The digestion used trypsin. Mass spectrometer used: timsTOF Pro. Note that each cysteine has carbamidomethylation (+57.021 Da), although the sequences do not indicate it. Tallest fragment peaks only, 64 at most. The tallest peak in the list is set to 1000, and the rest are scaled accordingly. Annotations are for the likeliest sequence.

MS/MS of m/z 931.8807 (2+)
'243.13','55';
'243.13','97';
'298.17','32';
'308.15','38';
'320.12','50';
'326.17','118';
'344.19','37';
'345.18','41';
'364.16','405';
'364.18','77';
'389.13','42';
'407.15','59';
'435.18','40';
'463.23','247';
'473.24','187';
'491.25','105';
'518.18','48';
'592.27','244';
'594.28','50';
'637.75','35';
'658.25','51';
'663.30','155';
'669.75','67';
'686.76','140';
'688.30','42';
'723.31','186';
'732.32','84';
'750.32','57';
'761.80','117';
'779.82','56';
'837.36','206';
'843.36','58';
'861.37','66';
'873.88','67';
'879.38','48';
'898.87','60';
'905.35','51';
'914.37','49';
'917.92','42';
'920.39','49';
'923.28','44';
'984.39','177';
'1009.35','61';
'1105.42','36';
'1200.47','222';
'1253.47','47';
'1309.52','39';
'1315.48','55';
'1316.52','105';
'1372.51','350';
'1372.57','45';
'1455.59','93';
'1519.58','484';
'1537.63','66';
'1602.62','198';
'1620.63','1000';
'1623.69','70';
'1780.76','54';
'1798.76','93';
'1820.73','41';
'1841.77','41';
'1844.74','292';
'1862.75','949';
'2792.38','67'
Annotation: 243.13 b2 | 320.12 internal FGD | 326.17 b3-H2O | 364.16 y3 | 407.15 internal FGDS | 463.23 y4 | 473.24 b4-H2O | 491.25 b4 | 592.27 y5 | 658.25 y11²⁺ | 663.30 b6 | 686.76 y12²⁺ | 723.31 y6 | 732.32 b7-H2O | 750.32 b7 | 837.36 y7 | 861.37 b8-H2O | 879.38 b8 | 920.39 y8-CH4SO | 984.39 y8 | 1200.47 y10 | 1253.47 b11-H2O | 1315.48 y11 | 1372.51 y12 | 1455.59 y13-CH4SO | 1519.58 y13 | 1602.62 y14-H2O | 1620.63 y14 | 1862.75 precursor
Candidates, best first:
* EITFGDSEM[+15.9949]NMEVCGK: 0.99
PTMs: oxidation on M9; Chemical formula: C75H119N19O30S3; Calculated monoisotopic mass: 1861.7532 Da; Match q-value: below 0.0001; Precursor neutral mass: 1861.747 Da